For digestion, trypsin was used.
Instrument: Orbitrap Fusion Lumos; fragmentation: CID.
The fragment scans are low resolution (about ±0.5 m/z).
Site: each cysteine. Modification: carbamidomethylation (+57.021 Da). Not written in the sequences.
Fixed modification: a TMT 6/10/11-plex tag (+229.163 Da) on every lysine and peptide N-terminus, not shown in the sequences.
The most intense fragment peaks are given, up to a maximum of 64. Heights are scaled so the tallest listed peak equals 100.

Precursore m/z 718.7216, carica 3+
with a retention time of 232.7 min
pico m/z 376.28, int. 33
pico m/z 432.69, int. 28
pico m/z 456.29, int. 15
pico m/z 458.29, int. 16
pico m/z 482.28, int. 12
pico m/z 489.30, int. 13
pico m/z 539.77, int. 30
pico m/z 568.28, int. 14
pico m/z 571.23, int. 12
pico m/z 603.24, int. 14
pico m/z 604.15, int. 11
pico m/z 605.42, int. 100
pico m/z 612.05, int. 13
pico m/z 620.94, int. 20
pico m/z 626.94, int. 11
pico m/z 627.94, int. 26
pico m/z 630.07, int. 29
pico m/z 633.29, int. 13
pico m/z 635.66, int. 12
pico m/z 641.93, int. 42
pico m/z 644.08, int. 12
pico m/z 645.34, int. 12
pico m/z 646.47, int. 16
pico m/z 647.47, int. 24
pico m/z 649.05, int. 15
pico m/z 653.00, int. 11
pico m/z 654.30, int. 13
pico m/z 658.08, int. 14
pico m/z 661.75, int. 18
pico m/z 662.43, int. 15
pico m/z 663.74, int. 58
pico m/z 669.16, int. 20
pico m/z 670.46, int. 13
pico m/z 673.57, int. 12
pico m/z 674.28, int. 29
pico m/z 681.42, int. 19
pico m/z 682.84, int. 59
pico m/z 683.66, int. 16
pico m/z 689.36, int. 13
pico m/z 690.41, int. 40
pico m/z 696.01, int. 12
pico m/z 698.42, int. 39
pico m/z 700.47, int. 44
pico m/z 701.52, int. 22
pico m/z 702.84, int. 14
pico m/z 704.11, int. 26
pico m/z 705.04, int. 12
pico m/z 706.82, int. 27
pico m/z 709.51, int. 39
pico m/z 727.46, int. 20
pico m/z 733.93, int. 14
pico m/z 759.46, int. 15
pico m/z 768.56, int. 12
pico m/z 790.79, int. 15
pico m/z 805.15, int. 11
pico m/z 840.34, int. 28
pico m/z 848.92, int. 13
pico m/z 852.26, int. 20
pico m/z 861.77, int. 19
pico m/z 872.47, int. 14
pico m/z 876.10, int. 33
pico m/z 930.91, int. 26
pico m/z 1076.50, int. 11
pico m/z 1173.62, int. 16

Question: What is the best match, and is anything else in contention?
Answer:
  IDLGVHVDGFIANVAHTF [99%]

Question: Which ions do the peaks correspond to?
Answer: 663.74 is b17+++; 641.93 is b10++; 698.42 is b11++; 709.51 is b5-H2O; 876.10 is b15++; 539.77 is b8++; 727.46 is b5; 458.29 is b2; 759.46 is y7; 872.47 is y8; 733.93 is b12++; 568.28 is b9++; 848.92 is y16++; 571.23 is b3; 482.28 is b7++; 1076.50 is y10

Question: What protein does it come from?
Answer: Proliferation-associated protein 2G4 (Pa2g4, Q6AYD3), residues 108 to 125.

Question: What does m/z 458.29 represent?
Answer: You are looking at b2 at m/z 458.29, which corresponds to the first 2 residues (ID), charge 1+.

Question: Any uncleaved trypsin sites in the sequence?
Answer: It has none.